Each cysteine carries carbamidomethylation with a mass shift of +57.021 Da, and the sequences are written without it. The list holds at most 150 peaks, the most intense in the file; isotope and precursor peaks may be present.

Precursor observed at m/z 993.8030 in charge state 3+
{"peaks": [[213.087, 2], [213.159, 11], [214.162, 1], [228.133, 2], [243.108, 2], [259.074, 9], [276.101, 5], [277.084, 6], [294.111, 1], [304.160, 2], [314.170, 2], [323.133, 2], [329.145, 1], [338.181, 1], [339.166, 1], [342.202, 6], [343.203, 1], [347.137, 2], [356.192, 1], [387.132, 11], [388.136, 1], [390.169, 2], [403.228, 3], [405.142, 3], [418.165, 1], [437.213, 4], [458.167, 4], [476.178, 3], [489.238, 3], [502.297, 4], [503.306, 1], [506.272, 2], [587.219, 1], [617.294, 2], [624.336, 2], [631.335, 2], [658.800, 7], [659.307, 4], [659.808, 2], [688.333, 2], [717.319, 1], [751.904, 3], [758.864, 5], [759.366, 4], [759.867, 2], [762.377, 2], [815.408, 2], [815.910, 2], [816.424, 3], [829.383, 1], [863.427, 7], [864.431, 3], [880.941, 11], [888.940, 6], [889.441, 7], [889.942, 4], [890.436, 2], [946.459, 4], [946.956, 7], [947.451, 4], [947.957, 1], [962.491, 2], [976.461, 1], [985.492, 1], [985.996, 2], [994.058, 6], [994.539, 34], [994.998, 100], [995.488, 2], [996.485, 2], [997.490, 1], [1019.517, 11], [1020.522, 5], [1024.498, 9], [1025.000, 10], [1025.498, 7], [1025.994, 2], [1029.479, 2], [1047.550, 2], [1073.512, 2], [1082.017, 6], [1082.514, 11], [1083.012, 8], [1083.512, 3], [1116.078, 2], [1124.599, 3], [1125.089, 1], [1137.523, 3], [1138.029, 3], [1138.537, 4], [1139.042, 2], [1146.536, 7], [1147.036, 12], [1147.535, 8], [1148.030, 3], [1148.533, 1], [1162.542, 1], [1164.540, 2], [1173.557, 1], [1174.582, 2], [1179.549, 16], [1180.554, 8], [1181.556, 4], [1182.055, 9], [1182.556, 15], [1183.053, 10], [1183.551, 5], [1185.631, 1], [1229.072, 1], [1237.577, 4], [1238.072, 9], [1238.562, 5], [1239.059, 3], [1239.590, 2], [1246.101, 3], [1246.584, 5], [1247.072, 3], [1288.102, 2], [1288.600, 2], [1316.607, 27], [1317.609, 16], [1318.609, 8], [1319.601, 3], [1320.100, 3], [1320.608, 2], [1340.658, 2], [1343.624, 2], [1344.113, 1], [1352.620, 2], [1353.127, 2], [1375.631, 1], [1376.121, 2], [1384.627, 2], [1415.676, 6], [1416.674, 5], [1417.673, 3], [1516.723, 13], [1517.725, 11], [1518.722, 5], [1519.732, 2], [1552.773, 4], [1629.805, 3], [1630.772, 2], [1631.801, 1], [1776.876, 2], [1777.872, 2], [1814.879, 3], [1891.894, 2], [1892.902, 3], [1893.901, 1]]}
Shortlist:
#1 VIEM[+15.9949]QAEDGVDFITVHCGVTMEVVER 0.99
Modifications: oxidation on M4
Theoretical neutral mass: 2978.3824 Da
Precursor mass error: +1.6 ppm
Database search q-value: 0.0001
Residues the ladder does not order: V1-I2, G9-V10, E25-R26
Interpreted peaks:
b2+	213.159
b2+ 13C	214.162
internal EM[+15.9949]-H2O	259.074
internal M[+15.9949]Q	276.101
internal EM[+15.9949]	277.084
y2+	304.160
internal QAE	329.145
internal TVH	338.181
b3+	342.202
b3+ 13C	343.203
internal M[+15.9949]QA	347.137
internal EM[+15.9949]Q-H2O	387.132
internal EM[+15.9949]Q-H2O 13C	388.136
internal IEM[+15.9949]	390.169
y3+	403.228
internal EM[+15.9949]Q	405.142
internal EM[+15.9949]QA	476.178
b4+	489.238
y4+	502.297
b5+	617.294
b6-CH4SO+	624.336
y5+	631.335
y11++	658.800
y11++ 13C	659.307
y11++ 13C2	659.808
b6+	688.333
y13++	758.864
y13++ 13C	759.366
y13++ 13C2	759.867
y6+	762.377
y14++	815.408
y14++ 13C	815.910
y7+	863.427
y7+ 13C	864.431
y15++	888.940
y15++ 13C	889.441
y15++ 13C2	889.942
y15++ 13C3	890.436
y16++	946.459
y16++ 13C	946.956
y16++ 13C2	947.451
y16++ 13C3	947.957
y8+	962.491
y9+	1019.517
y9+ 13C	1020.522
y18++	1024.498
y18++ 13C	1025.000
y18++ 13C2	1025.498
y18++ 13C3	1025.994
y19++	1082.017
y19++ 13C	1082.514
y19++ 13C2	1083.012
y19++ 13C3	1083.512
y20-H2O++	1137.523
y20-H2O++ 13C	1138.029
y20-H2O++ 13C2	1138.537
y20-H2O++ 13C3	1139.042
y20++	1146.536
y20++ 13C	1147.036
y20++ 13C2	1147.535
y20++ 13C3	1148.030
y10+	1179.549
y10+ 13C	1180.554
y10+ 13C2	1181.556
y21++	1182.055
y21++ 13C	1182.556
y21++ 13C2	1183.053
y21++ 13C3	1183.551
y22-NH3++	1237.577
y22-NH3++ 13C	1238.072
y11+	1316.607
y11+ 13C	1317.609
y11+ 13C2	1318.609
y12+	1415.676
y12+ 13C	1416.674
y12+ 13C2	1417.673
y13+	1516.723
y13+ 13C	1517.725
y13+ 13C2	1518.722
y13+ 13C3	1519.732
y14+	1629.805
y15+	1776.876
y15+ 13C	1777.872
y16+	1891.894
y16+ 13C	1892.902
y16+ 13C2	1893.901

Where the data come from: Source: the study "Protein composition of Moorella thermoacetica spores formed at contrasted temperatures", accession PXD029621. This sample is of Moorella thermoacetica ATCC 39073 origin. Spores lysed by bead beating, proteins given a short SDS-PAGE migration and in-gel trypsin digestion; nanoLC C18 75-min gradient on a Q Exactive Plus, data-dependent HCD, label-free spectral counting. Sample details: strain: ATCC 39073; material: spores; treatment: sporulation at 55 °C; medium: meat liver agar; extract: total spore protein extract. Digest: trypsin. Measured on Exactive Plus (HCD).